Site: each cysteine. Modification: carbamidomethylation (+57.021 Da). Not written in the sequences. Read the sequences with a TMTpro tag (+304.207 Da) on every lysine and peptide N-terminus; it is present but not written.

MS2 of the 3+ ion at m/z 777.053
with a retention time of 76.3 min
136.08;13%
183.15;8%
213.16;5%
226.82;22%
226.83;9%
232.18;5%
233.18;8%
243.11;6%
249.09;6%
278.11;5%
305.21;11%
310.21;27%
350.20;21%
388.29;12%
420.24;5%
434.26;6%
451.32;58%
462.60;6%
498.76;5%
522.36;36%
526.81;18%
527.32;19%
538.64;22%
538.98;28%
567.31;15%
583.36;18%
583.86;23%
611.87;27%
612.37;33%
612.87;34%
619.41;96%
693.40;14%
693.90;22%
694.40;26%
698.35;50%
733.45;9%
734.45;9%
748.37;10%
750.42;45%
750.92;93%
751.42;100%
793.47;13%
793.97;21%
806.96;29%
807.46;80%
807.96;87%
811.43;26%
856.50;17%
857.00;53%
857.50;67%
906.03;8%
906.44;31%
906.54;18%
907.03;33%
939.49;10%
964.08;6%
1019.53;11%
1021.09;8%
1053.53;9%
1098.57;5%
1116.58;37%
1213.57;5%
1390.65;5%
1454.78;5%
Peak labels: 748.37: y8; 906.44: y10 +GT; 1019.53: y11 +L; 1116.58: y12 +P; 1390.65: y15 +GGC; 420.24: b1 +D; 567.31: b2 +F; 698.35: b3 +M; 811.43: b4 +I; 939.49: b5 +Q; 1053.53: b7 +GG; 1213.57: b8 +C; 1098.57: y12-H2O; 305.21: cleaved tag
Likeliest peptide: DFMIQGGCPLGTGTGGPGFR [0.90]
Formula: C95[13C]7H158N26[15N]2O30S2 | Theoretical neutral mass: 2328.1316 Da | Bonds covered: 10 of 19 | Protein: Peptidyl-prolyl cis-trans isomerase (ppiA, Q6MRB4) | Measured neutral mass: 2328.137 Da | Residues the ladder does not order: G11-T12, G13-R20

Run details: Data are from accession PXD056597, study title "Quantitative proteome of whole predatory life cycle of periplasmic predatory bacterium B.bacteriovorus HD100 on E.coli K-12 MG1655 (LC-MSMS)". Origin (species): Bdellovibrio bacteriovorus HD100. The proteins were cleaved with trypsin. Data acquired on Orbitrap Fusion Lumos.